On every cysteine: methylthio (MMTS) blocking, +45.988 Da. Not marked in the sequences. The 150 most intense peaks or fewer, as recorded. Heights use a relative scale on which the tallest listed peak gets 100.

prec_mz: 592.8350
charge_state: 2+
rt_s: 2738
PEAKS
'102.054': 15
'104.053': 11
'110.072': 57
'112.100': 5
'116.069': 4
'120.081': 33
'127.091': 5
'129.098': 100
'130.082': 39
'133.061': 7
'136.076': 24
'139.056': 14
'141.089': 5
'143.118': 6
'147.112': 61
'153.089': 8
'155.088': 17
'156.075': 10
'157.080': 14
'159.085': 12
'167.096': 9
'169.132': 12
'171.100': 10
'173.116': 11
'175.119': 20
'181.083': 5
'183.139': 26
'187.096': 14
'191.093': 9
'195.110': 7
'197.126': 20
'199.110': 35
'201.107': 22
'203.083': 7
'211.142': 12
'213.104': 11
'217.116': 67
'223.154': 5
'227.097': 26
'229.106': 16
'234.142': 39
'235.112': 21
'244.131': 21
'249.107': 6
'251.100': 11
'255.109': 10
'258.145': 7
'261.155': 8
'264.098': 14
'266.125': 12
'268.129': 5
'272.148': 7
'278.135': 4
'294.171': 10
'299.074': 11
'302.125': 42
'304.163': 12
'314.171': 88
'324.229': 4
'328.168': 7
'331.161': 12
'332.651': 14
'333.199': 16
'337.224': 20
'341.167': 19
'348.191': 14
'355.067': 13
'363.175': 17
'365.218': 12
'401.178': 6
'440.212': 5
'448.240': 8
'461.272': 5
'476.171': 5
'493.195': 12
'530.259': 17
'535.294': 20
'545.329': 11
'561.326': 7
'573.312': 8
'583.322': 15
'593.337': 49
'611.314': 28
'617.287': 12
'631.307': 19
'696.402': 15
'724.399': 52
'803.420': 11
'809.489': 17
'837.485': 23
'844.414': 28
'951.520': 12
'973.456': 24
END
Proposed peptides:
1. DREPILINSK, 99%
Mods: none; Molecular formula: C51H89N15O17; Calculated monoisotopic mass: 1183.6561 Da; Mass error: -0.5 ppm; Explained intensity: 24%; Bond coverage: 6 of 9; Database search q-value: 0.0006; Precursor neutral mass: 1183.655 Da
Annotation: E immonium (102.054), y(1) (147.112), y(2)-NH3 (217.116), y(2) (234.142), b(2)-NH3 (255.109), internal-PIL (324.229), y(3)-NH3 (331.161), y(3) (348.191), b(3) (401.178), y(4) (461.272), a(5) (583.322), b(5) (611.314), a(6) (696.402), b(6) (724.399), a(7) (809.489), b(7) (837.485), b(8) (951.520)

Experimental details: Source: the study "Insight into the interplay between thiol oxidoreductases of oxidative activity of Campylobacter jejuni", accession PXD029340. Source species: Campylobacter jejuni subsp. jejuni 81116. Sample details: strain: 81116; genome: CP000814; material: cells; extract: periplasmic proteins (osmotic shock, TCA precipitation); medium: BHI with 5% fetal bovine serum; time: 16-18 h; setting: microaerobic, 37 °C. The digesting enzyme was trypsin. Instrument used: Q Exactive.